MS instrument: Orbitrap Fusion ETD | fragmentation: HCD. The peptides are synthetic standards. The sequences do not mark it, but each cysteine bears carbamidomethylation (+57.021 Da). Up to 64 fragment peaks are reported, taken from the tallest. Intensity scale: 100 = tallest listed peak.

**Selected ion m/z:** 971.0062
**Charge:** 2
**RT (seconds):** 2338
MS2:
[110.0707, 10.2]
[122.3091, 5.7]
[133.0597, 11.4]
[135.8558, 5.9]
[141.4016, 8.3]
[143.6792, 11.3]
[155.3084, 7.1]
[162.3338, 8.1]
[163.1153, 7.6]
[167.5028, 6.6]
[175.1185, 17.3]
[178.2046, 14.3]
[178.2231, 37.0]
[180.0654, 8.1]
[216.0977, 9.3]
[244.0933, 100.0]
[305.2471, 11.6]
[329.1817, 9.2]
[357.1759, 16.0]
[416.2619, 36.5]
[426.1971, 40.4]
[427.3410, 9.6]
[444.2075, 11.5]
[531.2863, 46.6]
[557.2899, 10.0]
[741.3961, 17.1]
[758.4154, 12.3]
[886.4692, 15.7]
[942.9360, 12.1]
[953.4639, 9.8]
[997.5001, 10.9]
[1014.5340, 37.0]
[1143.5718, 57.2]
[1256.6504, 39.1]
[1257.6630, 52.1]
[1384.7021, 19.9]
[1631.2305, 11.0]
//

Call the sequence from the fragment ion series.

A precursor at m/z 971.0062 with charge 2+ means a neutral mass of 1939.998 Da.

y ions read from the C-terminal end; the starting point is water plus a proton (19.018):
y1 175.1185: +156.1007 = R
y3 416.2619: +241.1434 = a gap that could be L/I + Q
y4 531.2863: +115.0244 = D
y6 758.4154: +227.1291 = a gap that could be A + R, or L/I + N, or Q + V
y7 886.4692: +128.0538 = Q
y8 1014.5340: +128.0648 = Q
y9 1143.5718: +129.0378 = E
y10 1256.6504: +113.0786 = L/I
y11 1384.7021: +128.0517 = Q
From the final y ion to the whole peptide (MH+): 556.30 = residues left unassigned

For the b series, read from the N-terminus and start from a proton (1.007):
b2 244.0933: +243.0860 = a gap that could be D + Q, or E + N, or G + W
b3 357.1759: +113.0826 = L/I
b4 444.2075: +87.0316 = S
b5 557.2899: +113.0824 = L/I

The steps fix [243.0860]LSLQLEQQ[227.1291]D[241.1434]R, where a mass stands for residues that they leave open. L stands for leucine or isoleucine, which have the same mass.

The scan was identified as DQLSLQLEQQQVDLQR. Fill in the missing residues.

- DQ: calculated 243.086, observed 243.0860
- QV: calculated 227.127, observed 227.1291
- LQ: calculated 241.143, observed 241.1434
Whole peptide: calculated 1939.996 Da, measured 1939.998.

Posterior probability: 99%
Labelled peaks: y1 at 175.1185, a2 at 216.0977, b2 at 244.0933, a3 at 329.1817, b3 at 357.1759, y3 at 416.2619, b4-H2O at 426.1971, b4 at 444.2075, y4 at 531.2863, b5 at 557.2899, y6-NH3 at 741.3961, y6 at 758.4154, y7 at 886.4692, y8-NH3 at 997.5001, y8 at 1014.5340, y9 at 1143.5718, y10 at 1256.6504, y10 13C at 1257.6630, y11 at 1384.7021